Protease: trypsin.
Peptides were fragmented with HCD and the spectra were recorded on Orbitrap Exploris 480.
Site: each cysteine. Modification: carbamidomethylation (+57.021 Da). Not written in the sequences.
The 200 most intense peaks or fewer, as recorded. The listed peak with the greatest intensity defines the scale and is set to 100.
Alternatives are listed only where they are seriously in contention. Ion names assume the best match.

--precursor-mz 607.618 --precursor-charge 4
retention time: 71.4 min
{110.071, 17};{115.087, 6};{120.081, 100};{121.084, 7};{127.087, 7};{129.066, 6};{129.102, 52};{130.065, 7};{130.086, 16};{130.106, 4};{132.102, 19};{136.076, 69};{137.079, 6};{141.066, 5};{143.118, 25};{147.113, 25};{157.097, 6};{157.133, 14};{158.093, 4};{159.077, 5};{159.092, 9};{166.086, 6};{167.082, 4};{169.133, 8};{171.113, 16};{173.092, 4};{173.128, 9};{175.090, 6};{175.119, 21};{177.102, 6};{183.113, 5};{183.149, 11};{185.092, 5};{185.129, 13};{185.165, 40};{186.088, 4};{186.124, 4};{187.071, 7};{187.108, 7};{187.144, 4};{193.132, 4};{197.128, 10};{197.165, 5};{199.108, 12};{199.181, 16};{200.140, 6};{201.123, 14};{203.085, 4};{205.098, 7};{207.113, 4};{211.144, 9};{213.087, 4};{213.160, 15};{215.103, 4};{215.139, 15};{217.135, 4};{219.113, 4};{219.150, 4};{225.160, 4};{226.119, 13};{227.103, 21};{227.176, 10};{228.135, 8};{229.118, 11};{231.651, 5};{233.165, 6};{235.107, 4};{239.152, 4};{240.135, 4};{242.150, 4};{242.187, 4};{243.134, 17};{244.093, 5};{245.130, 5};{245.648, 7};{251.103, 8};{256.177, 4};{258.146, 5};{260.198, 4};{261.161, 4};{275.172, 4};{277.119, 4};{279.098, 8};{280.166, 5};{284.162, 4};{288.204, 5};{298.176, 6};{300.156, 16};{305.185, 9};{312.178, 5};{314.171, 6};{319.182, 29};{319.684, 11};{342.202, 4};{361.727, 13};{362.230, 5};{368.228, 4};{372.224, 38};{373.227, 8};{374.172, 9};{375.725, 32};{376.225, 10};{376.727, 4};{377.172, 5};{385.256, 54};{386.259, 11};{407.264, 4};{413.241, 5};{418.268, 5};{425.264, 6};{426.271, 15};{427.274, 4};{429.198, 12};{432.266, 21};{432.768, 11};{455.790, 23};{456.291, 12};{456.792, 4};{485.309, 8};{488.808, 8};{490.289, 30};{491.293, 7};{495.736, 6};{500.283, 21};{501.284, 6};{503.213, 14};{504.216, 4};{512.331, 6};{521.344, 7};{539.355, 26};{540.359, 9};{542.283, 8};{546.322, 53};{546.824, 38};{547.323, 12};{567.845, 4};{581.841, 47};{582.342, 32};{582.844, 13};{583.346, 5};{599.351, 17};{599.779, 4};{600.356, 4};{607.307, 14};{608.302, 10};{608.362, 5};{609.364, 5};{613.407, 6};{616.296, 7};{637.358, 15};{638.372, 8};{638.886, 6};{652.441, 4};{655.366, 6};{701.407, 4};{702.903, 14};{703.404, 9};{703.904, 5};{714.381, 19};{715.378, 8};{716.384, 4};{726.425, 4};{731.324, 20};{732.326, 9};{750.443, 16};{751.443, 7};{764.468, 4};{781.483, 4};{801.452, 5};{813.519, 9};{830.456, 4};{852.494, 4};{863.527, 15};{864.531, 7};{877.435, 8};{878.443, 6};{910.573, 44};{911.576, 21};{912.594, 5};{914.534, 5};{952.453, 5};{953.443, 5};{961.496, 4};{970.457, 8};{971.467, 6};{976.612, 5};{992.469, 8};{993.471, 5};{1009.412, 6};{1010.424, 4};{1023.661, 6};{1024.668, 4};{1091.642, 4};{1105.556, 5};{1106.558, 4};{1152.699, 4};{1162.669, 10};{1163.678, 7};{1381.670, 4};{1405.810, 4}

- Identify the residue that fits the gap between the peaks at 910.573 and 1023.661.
  The gap amounts to 113.088; the matching residue is leucine or isoleucine (L/I) at residue mass 113.084.

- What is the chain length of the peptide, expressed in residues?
  21 residues in total.

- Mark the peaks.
  m/z 147.11: y1 +K
m/z 275.17: y2 +Q
m/z 372.22: y3 +P
m/z 485.31: y4 +I
m/z 613.41: y5 +K
m/z 813.52: y7 +SL
m/z 407.26: y7++
m/z 910.57: y8 +P
m/z 455.79: y8++
m/z 1023.66: y9 +L
m/z 512.33: y9++
m/z 1152.70: y10 +E
m/z 726.43: y13++ +DAL
m/z 256.18: b2 +VR
m/z 490.29: b4 +PH
m/z 245.65: b4++
m/z 637.36: b5 +F
m/z 319.18: b5++
m/z 750.44: b6 +L
m/z 375.73: b6++
m/z 863.53: b7 +L
m/z 432.27: b7++
m/z 976.61: b8 +I
m/z 488.81: b8++
m/z 1091.64: b9 +D
m/z 546.32: b9++
m/z 1162.67: b10 +A
m/z 581.84: b10++
m/z 702.90: b12++ +LE
m/z 129.10: y1-H2O
m/z 130.09: y1-NH3
m/z 258.15: y2-NH3
m/z 567.85: y10-H2O++
m/z 239.15: b2-NH3
m/z 120.08: b2-NH3++
m/z 609.36: a5
m/z 280.17: internal LPS-H2O
m/z 298.18: internal LPS
m/z 300.16: internal IDA
m/z 314.17: internal ALE
m/z 342.20: internal LID
m/z 413.24: internal LIDA
m/z 426.27: internal PSLK
m/z 429.20: internal DALE
m/z 539.36: internal PSLKI
m/z 110.07: immonium H
m/z 130.11: y1-H2O isotope
m/z 319.68: b5++ isotope
m/z 373.23: y3 isotope
m/z 376.23: b6++ isotope
m/z 376.73: b6++ 2nd isotope
m/z 427.27: internal PSLK isotope
m/z 432.77: b7++ isotope
m/z 456.29: y8++ isotope
m/z 456.79: y8++ 2nd isotope
m/z 491.29: b4 isotope
m/z 540.36: internal PSLKI isotope
m/z 546.82: b9++ isotope
m/z 547.32: b9++ 2nd isotope
m/z 582.34: b10++ isotope
m/z 582.84: b10++ 2nd isotope
m/z 583.35: b10++ 3rd isotope
m/z 703.40: b12++ isotope
m/z 703.90: b12++ 2nd isotope
m/z 751.44: b6 isotope
m/z 864.53: b7 isotope
m/z 911.58: y8 isotope
m/z 1024.67: y9 isotope
m/z 1163.68: b10 isotope

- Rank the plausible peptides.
  VRPHFLLIDALELPSLKIPQK (prob. 0.99)
Probably co-isolated: VIPEFELDYDVDPIR/3 at m/z 607.31, with y1 175.12, b2 213.16, y2 288.20, y3 385.26, y4 500.28, y5 599.35, y6 714.38, y8 992.47, y9 1105.56, y11 1381.67